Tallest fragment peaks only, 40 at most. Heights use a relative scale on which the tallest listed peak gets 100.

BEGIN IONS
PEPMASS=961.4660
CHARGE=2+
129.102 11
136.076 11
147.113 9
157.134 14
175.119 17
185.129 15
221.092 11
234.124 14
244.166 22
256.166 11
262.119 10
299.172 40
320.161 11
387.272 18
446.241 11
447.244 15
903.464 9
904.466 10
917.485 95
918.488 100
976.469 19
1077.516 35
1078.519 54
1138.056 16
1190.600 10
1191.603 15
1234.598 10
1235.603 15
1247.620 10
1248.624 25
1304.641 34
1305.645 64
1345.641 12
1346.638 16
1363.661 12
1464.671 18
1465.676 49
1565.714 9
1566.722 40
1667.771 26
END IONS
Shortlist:
1. AAITTC[Carbamidomethyl]GGLC[Carbamidomethyl]PGFNDVIR (confidence 99%)
Mass error: -0.6 ppm
Matched intensity: 38%
Order not shown by the fragments: A1-I3, P11-D15, V16-I17
What each peak is:
mz,ion
175.12,y1
387.27,y3
917.49,y8
1077.52,y9
1190.60,y10
1247.62,y11
1304.64,y12
1464.67,y13
1565.71,y14
256.17,b3
918.49,y8 13C

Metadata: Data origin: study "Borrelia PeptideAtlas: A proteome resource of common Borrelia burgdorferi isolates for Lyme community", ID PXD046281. The sample was prepared from Borreliella burgdorferi. The sample: run type: fraction series; strain: B31-5A4; extract: total proteome, high pH reversed-phase fractionation; fraction: fraction 7.